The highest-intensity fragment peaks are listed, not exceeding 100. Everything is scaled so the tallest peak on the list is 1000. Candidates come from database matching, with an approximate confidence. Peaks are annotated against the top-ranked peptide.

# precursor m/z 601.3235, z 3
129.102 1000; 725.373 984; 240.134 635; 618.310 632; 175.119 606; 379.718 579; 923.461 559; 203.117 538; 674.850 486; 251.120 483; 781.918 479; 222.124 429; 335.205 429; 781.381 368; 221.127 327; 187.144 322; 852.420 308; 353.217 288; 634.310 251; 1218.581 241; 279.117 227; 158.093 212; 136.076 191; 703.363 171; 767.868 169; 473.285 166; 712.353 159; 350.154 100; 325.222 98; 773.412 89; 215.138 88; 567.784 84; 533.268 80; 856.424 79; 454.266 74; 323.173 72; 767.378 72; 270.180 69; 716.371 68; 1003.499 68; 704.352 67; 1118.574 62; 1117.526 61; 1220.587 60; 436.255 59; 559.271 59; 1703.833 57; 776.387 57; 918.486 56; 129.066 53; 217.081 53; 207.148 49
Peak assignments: y1 +R 175.119, y4 +AQV 473.285, y6(2+) +RE 379.718, y9(2+) +NFD 567.784, y10(2+) +T 618.310, y11(2+) +I 674.850, y12(2+) +T 725.373, y13(2+) +L 781.918, b2 +(pyro)-QK 240.134, b3 +L 353.217, b4 +T 454.266, y1-NH3 158.093, y7-NH3 856.424, y8-NH3 1003.499, y9-NH3 1117.526, y9-NH3(2+) 559.271, y10-NH3 1218.581, y12-H2O(2+) 716.371, y13-NH3(2+) 773.412, b2-H2O 222.124, b3-H2O 335.205, b4-H2O 436.255, a3 325.222, int(LT-CO) 187.144, int(LT) 215.138
What it could be:
  (pyro)-QKLTITNFDREAQVR	high
Mods: cyclisation to pyroglutamate on the N-terminus; Calculated mass: 1800.9482 Da; Explained intensity: 56%; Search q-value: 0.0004; Residues whose order the peaks leave open: Q1-K2, N7-D9, R10-E11, A12-V14

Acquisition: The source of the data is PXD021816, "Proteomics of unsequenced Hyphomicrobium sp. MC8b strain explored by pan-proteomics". The sample was prepared from Hyphomicrobium sp. MC8b. Conditions of this sample: strain: MC8b; material: cells; medium: mineral minimal medium; time: exponential phase; genome: PRJEB40967. Protease used: trypsin. MS instrument: Q Exactive HF.